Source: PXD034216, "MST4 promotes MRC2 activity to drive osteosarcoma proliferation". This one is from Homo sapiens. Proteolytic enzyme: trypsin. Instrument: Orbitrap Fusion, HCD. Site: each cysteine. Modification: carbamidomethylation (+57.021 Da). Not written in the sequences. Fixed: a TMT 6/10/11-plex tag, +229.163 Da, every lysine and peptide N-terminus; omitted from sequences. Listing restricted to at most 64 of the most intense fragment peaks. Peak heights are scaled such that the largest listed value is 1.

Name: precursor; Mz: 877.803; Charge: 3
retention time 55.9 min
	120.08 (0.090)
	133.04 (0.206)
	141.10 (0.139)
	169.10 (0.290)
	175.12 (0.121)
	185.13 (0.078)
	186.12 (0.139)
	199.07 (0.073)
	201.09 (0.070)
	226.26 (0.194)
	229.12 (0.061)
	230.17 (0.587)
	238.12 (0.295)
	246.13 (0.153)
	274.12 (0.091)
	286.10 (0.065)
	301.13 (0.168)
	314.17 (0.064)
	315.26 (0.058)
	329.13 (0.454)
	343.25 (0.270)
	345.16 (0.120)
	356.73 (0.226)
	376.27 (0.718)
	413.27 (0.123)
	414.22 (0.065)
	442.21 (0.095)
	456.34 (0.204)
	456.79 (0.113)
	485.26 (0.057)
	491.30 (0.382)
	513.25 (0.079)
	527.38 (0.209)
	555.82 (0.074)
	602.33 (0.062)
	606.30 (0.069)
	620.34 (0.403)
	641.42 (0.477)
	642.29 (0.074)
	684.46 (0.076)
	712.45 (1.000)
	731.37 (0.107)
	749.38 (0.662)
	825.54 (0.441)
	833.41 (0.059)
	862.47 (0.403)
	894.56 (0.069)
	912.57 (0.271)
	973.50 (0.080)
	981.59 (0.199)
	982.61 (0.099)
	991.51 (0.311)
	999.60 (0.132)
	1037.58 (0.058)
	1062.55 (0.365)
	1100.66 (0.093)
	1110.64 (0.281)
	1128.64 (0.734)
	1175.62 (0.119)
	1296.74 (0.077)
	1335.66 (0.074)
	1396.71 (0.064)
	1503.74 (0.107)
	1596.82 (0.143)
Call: IIANALSSEPACLAEIEEDK (very strong, 99%)
Molecular formula: C108[13C]8H193N25[15N]2O39S
Theoretical neutral mass: 2630.3879 Da
Intensity explained: 82%
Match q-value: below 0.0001
From protein: DNA-dependent protein kinase catalytic subunit (PRKDC, P78527)
Species: Homo sapiens
Stretches of unproven order: P10-A11
Peaks accounted for:
y1: 376.27
y2: 491.30
y3: 620.34
y4: 749.38
y5: 862.47
y6: 991.51
y7: 1062.55
y8: 1175.62
y9: 1335.66
y11: 1503.74
b1: 343.25
b2: 456.34
b3: 527.38
b4: 641.42
b5: 712.45
b6: 825.54
b7: 912.57
b8: 999.60
b9: 1128.64
b11: 1296.74
y3-H2O: 602.33
y4-H2O: 731.37
y6-H2O: 973.50
b7-H2O: 894.56
b8-H2O: 981.59
b9-H2O: 1110.64
a1: 315.26
a5: 684.46
PA-CO internal: 141.10
PA internal: 169.10
IA internal: 185.13
AE internal: 201.09
CL-CO internal: 246.13
CL internal: 274.12
LAE internal: 314.17
PAC internal: 329.13
ACL internal: 345.16
PACL internal: 442.21
PACLA internal: 513.25
PACLAE internal: 642.29
imm. C(cam): 133.04
whole tag: 230.17